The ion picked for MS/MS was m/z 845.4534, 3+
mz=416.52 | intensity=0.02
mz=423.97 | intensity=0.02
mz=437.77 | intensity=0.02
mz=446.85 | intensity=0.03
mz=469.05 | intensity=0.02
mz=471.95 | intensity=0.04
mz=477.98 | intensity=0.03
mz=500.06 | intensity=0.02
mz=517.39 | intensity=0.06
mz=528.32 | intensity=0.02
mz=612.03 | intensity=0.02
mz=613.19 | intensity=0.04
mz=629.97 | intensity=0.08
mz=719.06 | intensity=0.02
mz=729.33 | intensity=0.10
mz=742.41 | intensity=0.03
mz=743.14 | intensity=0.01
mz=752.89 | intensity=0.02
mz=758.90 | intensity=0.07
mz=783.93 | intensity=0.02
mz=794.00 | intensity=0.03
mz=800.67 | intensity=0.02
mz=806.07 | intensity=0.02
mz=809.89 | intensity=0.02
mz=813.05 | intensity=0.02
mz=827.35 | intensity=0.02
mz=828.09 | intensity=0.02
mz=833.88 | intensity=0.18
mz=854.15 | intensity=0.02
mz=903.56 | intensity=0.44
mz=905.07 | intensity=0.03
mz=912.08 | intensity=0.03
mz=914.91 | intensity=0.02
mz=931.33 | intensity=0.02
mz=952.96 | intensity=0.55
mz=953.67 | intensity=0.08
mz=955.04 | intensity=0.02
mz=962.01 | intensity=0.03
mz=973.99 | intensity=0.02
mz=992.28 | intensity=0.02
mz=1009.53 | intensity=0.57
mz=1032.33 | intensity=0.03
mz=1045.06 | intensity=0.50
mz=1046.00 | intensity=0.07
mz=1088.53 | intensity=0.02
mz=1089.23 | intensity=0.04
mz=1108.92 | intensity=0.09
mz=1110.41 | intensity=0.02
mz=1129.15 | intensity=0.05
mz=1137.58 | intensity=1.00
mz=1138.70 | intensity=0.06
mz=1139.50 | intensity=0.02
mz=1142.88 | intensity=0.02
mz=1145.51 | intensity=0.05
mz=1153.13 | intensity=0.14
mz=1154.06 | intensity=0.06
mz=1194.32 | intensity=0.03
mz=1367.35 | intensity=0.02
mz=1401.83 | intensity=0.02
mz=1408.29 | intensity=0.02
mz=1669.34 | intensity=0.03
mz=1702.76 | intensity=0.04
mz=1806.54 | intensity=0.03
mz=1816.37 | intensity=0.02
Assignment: FIGQAIVWDEEEAVDILKPAYK (0.90)
Mods: none; Chemical formula: C119H180N26O35; Monoisotopic mass: 2533.3104 Da; Matched intensity: 67%; Backbone bonds with an ion: 8 of 21; From protein: asparagine synthase (glutamine-hydrolyzing) (C8U37_106129, A0A2T5IMF6); Position in protein: 420-441; Stretches of unproven order: W8-D15, I16-K22
Annotated peaks:
ion	m/z
y15²⁺	903.56
y16²⁺	952.96
y17²⁺	1009.53
y18²⁺	1045.06
y19²⁺	1108.92
y20²⁺	1137.58
y20³⁺	758.90
y21²⁺	1194.32
b5	517.39
b7	729.33
b15	1702.76
b5-NH3	500.06
b6-NH3	613.19

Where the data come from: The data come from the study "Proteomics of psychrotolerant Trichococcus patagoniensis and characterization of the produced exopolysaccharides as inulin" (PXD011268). Taxonomy: Trichococcus patagoniensis. Sample conditions: strain: DSM 18806T; material: cells; treatment: growth at 30 °C; extract: French press lysate, in-gel tryptic digest; fraction: gel slice a. Proteins were digested with trypsin. Measured on LTQ Orbitrap (CID). The fragment scans are low resolution (about ±0.5 m/z).